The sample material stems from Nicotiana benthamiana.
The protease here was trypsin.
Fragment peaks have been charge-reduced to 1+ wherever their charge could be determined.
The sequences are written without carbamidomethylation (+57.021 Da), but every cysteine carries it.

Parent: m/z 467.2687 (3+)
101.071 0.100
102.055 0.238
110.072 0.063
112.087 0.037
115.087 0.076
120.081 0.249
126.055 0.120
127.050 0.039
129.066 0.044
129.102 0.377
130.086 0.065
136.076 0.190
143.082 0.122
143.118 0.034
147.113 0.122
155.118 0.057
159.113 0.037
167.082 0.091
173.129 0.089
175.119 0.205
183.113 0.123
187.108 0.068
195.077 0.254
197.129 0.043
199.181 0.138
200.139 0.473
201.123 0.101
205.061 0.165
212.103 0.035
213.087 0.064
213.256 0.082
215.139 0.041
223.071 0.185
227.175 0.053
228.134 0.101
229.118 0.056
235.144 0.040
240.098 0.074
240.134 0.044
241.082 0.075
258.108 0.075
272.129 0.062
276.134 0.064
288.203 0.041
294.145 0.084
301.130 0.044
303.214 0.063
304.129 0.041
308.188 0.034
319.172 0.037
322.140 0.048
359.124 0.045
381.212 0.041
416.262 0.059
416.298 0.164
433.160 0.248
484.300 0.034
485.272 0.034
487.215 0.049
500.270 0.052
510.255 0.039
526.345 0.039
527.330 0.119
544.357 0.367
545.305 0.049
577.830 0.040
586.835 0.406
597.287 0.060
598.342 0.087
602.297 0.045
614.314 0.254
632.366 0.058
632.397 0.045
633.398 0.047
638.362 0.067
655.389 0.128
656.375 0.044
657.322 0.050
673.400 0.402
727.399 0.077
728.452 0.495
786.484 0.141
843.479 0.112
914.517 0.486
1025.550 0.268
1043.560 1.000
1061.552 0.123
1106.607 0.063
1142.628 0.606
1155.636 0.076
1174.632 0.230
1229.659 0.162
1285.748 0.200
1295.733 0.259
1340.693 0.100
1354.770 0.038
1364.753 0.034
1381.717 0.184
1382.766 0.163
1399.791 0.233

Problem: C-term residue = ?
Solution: Lysine [K].

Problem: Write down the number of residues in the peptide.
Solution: It has 11 residues.

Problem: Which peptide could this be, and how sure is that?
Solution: NLKEEIEQLRK
Probability correct: 0.99

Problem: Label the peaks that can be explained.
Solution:
ion	m/z
y1	147.113
y2	303.214
y3	416.298
y4	544.357
y5	673.400
y6	786.484
y9²⁺	586.835
y10	1285.748
b2	228.134
b4	485.272
b5	614.314
b6	727.399
y1-H2O	129.102
y1-NH3	130.086
y4-H2O	526.345
y4-NH3	527.330
y5-H2O	655.389
y5-NH3	656.375
y9-NH3	1155.636
y9-H2O²⁺	577.830
b5-NH3	597.287
a2	200.139
parent	1399.791
internal LKEE	500.270
Q immonium	101.071
E immonium	102.055
R-NH3 immonium	112.087

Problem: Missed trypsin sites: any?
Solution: 2 found, after K3 and R10.

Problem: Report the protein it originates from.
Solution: Uncharacterized protein LOC104240013 (LOC104240013, A0A1U7Y1J2, Nicotiana sylvestris), residues 404 to 414 (not unique: other genes encoding it, 2).

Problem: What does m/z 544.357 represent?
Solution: m/z: 544.357 | Ion: y4 | Description: the last 4 residues (QLRK), charge 1+

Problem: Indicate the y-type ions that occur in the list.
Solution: y1, y2, y3, y4, y5, y6, y9 and y10.